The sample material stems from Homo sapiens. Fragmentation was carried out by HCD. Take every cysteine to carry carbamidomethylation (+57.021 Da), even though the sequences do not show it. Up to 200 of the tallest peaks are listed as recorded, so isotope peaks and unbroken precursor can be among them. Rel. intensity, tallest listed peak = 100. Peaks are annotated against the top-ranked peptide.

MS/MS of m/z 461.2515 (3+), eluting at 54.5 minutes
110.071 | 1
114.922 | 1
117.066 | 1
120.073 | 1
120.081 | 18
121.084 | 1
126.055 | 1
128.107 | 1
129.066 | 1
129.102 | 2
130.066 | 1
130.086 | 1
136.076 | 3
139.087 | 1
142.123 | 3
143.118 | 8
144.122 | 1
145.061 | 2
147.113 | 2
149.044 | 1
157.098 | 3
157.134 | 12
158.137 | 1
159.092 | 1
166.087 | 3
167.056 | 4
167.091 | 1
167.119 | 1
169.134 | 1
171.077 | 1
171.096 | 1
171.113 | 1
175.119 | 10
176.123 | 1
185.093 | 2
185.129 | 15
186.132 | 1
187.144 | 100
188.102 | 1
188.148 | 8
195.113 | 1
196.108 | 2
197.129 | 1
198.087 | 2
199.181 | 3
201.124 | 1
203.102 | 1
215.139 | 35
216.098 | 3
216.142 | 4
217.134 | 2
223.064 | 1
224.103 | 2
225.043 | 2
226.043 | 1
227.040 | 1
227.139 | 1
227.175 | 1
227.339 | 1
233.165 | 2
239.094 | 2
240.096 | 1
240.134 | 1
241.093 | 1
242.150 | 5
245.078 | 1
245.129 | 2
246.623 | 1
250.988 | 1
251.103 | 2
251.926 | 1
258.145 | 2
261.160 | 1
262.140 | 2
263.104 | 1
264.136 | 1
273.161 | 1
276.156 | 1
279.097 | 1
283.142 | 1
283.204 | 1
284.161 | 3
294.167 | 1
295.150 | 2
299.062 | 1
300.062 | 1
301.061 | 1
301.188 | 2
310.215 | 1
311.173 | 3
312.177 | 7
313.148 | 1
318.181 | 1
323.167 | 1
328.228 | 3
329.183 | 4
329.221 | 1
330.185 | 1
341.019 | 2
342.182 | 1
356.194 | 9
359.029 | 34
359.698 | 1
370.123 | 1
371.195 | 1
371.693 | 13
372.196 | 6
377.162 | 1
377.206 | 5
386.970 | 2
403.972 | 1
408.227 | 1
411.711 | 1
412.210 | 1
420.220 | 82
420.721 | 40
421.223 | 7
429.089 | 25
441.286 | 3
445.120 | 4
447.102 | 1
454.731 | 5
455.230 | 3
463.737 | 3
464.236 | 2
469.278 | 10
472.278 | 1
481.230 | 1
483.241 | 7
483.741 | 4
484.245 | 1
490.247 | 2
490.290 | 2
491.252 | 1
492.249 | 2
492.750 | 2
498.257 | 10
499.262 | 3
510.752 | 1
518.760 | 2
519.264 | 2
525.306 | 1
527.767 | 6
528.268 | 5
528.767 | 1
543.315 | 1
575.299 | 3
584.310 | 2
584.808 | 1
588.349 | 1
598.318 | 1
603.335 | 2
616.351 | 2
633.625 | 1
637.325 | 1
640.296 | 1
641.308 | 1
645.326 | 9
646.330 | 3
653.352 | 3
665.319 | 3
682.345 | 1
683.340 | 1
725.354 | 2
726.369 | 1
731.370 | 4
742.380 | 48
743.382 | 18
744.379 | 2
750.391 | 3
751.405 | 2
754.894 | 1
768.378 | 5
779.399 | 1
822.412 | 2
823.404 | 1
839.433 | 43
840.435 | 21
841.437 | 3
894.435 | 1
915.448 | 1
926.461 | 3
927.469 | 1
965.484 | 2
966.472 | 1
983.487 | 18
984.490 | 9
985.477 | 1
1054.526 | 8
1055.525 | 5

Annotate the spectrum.
175.119 is y_1; 312.177 is y_2; 498.257 is y_3; 645.326 is y_4; 323.167 is y_4^2; 742.380 is y_5; 371.693 is y_5^2; 839.433 is y_6; 420.220 is y_6^2; 926.461 is y_7; 463.737 is y_7^2; 983.487 is y_8; 492.249 is y_8^2; 1054.526 is y_9; 527.767 is y_9^2; 584.310 is y_10^2; 215.139 is b_2; 328.228 is b_3; 543.315 is b_6; 294.167 is y_2-18; 295.150 is y_2-17; 481.230 is y_3-17; 725.354 is y_5-17; 822.412 is y_6-17; 411.711 is y_6-17^2; 454.731 is y_7-18^2; 965.484 is y_8-18; 966.472 is y_8-17; 483.241 is y_8-18^2; 518.760 is y_9-18^2; 575.299 is y_10-18^2; 197.129 is b_2-18; 310.215 is b_3-18; 525.306 is b_6-18; 187.144 is a_2; 117.066 is int GS-28; 129.066 is int AG; 145.061 is int GS; 157.098 is int SP-28; 157.134 is int LA-28; 167.119 is int PP-28; 185.093 is int SP; 185.129 is int LA; 195.113 is int PP; 198.087 is int AGS-18; 199.181 is int LL-28; 216.098 is int AGS; 217.134 is int PF-28; 227.175 is int LL; 242.150 is int LAG; 245.129 is int PF; 329.183 is int LAGS; 342.182 is int PPF; 665.319 is int PPFWH; 110.071 is immonium H; 120.081 is immonium F; 159.092 is immonium W; 121.084 is immonium F iso1; 158.137 is int LA-28 iso1; 176.123 is y_1 iso1; 186.132 is int LA iso1; 188.148 is a_2 iso1; 216.142 is b_2 iso1; 330.185 is int LAGS iso1; 372.196 is y_5^2 iso1; 412.210 is y_6-17^2 iso1; 420.721 is y_6^2 iso1; 421.223 is y_6^2 iso2; 455.230 is y_7-18^2 iso1; 464.236 is y_7^2 iso1; 483.741 is y_8-18^2 iso1; 484.245 is y_8-18^2 iso2; 492.750 is y_8^2 iso1; 499.262 is y_3 iso1; 519.264 is y_9-18^2 iso1; 528.268 is y_9^2 iso1; 528.767 is y_9^2 iso2; 584.808 is y_10^2 iso1; 646.330 is y_4 iso1; 743.382 is y_5 iso1; 744.379 is y_5 iso2; 840.435 is y_6 iso1; 841.437 is y_6 iso2; 927.469 is y_7 iso1; 984.490 is y_8 iso1; 1055.525 is y_9 iso1

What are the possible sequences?
TLLAGSPPFWHR [almost certain, 99%]

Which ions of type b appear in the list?
b2, b3 and b6.

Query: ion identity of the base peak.
At m/z 187.144: a_2, corresponding to the first 2 residues (TL), charge 1+, minus CO.